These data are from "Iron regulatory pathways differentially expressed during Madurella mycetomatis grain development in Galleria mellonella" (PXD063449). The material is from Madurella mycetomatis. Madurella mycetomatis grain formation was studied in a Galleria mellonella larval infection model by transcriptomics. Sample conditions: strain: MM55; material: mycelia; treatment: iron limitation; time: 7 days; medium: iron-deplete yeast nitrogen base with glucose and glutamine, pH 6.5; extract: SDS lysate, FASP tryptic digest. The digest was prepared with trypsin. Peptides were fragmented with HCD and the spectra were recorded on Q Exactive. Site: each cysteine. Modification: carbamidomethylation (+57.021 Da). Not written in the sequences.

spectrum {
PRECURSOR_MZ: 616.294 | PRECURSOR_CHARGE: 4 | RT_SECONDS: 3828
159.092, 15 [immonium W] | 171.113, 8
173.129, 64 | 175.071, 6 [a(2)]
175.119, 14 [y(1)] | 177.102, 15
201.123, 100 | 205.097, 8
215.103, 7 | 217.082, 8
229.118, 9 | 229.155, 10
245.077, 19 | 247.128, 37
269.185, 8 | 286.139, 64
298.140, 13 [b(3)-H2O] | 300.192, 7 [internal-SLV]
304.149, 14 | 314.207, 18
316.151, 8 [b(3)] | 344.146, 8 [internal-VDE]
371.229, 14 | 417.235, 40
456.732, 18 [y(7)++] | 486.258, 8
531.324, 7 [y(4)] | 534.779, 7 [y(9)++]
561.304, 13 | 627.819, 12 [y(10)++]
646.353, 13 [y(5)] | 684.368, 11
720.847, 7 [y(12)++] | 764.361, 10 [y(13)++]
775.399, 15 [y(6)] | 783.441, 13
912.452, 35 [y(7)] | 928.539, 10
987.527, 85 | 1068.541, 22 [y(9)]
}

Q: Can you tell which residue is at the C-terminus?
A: Arginine (R).

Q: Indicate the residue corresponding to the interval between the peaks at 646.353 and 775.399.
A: A residue mass of 129.043, that of glutamate (E), matches the observed gap of 129.046.

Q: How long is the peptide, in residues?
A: The peptide is 21 residues long.

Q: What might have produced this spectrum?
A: DSLVDELYSGEWGVHEDEVKR
Probability: 99%

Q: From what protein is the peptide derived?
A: Methionine synthase reductase (MMYC01_206904, A0A175W1Q8), residues 512 to 532.